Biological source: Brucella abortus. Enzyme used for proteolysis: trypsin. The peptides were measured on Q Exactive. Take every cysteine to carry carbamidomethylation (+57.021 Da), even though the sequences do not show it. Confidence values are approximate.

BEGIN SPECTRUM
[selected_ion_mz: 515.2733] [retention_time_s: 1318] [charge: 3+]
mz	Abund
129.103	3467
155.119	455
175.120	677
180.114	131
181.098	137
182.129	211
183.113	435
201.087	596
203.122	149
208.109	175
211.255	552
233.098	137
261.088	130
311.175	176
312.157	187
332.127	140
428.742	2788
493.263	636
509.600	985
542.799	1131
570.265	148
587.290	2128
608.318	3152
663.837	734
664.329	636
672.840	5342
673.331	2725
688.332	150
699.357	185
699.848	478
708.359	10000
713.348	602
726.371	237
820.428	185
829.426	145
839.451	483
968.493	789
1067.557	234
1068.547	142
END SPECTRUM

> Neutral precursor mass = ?
First m/z − 1.00728, then × 3: 1542.798 Da.

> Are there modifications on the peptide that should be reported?
None to report.

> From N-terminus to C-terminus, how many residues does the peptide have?
14 residues in total.

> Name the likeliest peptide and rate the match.
KAEMVELRPSGGNR [99%]

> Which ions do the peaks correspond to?
| m/z | ion |
|---|---|
| 708.359 | y13²⁺ |
| 672.840 | y12²⁺ |
| 608.318 | y11²⁺ |
| 428.742 | y8²⁺ |
| 587.290 | y6 |
| 542.799 | y10²⁺ |
| 509.600 | parent-NH3³⁺ |
| 968.493 | y9-NH3 |
| 663.837 | y12-H2O²⁺ |
| 175.120 | y1 |
| 493.263 | y9²⁺ |
| 664.329 | y12-NH3²⁺ |
| 201.087 | internal AE |
| 839.451 | y8-NH3 |
| 699.848 | y13-NH3²⁺ |
| 183.113 | b2-NH3 |
| 726.371 | y7-NH3 |
| 1067.557 | y10-NH3 |
| 182.129 | b2-H2O |
| 312.157 | b3-NH3 |
| 699.357 | y13-H2O²⁺ |
| 311.175 | b3-H2O |
| 688.332 | b6 |
| 570.265 | y6-NH3 |
| 332.127 | internal AEM |

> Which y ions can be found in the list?
y1, y6, y8, y9, y10, y11, y12 and y13.

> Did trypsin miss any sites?
The number of missed sites is 1: after K1.

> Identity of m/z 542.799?
The peak at m/z 542.799 is the ion y10²⁺, which here means the last 10 residues (VELRPSGGNR), charge 2+.

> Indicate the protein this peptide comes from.
Large ribosomal subunit assembly factor BipA (bipA, Q578Z6), residues 423 to 436.